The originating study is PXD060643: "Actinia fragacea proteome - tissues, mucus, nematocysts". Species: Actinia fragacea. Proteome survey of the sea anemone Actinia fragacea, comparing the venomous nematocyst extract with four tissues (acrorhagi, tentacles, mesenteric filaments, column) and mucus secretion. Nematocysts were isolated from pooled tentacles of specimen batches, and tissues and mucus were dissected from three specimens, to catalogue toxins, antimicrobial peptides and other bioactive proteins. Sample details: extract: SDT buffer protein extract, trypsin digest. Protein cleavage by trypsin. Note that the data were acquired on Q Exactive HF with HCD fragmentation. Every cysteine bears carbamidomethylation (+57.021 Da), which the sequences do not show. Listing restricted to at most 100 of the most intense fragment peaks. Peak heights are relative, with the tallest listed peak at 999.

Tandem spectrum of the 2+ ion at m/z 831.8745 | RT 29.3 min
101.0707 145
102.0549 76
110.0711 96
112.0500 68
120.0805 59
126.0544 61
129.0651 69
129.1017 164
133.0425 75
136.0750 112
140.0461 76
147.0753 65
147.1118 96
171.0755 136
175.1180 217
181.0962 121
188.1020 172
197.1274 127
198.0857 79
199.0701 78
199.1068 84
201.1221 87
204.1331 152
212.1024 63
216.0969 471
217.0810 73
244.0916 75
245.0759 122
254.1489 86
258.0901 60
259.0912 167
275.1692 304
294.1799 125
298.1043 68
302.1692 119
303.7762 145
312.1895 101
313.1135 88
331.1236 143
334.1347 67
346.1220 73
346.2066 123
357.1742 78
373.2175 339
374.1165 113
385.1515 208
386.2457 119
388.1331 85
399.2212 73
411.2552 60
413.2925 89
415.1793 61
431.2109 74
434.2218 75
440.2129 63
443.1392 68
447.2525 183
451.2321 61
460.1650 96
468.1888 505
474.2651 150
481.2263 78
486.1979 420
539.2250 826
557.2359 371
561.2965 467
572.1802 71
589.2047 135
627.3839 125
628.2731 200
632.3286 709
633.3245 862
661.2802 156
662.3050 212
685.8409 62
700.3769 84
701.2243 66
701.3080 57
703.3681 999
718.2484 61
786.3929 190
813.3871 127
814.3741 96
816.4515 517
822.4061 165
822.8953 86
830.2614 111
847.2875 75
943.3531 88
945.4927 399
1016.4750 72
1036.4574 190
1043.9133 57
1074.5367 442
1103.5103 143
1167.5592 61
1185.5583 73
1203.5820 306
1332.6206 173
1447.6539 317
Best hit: NTDEEEEIAASTPTR
Probability: 0.99
Modified residues: none
Chemical formula: C66H107N19O31
Mass error: -2.2 ppm
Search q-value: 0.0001
Protein: Protein OSCP1-like (LOC116303898, A0A6P8IR72)
Neutral mass: 1661.734 Da
Specificity: one end was not made by the enzyme
Residues whose order the peaks leave open: N1-T2, P13-T14
Fragment assignments:
| m/z | ion |
|---|---|
| 703.37 | y7 |
| 632.33 | y6 |
| 816.45 | y8 |
| 216.10 | b2 |
| 561.30 | y5 |
| 1074.54 | y10 |
| 945.49 | y9 |
| 373.22 | y3 |
| 1447.65 | y13 |
| 1203.58 | y11 |
| 175.12 | y1 |
| 1332.62 | y12 |
| 188.10 | a2 |
| 259.09 | internal EE |
| 474.27 | y4 |
| 331.12 | b3 |
| 589.20 | b5 |
| 245.08 | internal DE |
| 181.10 | internal TP-H2O |
| 374.12 | internal DEE |
| 830.26 | b7-NH3 |
| 460.17 | b4 |
| 943.35 | b8-NH3 |
| 313.11 | b3-H2O |
| 388.13 | internal EEE |
| 199.11 | internal TP |
| 198.09 | b2-H2O |
| 357.17 | internal ASTP |
| 199.07 | b2-NH3 |
| 102.05 | E immonium |
| 847.29 | b7 |
| 217.08 | internal TD |
| 1185.56 | y11-H2O |
| 346.12 | internal TDE |
| 572.18 | b5-NH3 |
| 443.14 | b4-NH3 |
| 701.22 | b6-NH3 |
| 718.25 | b6 |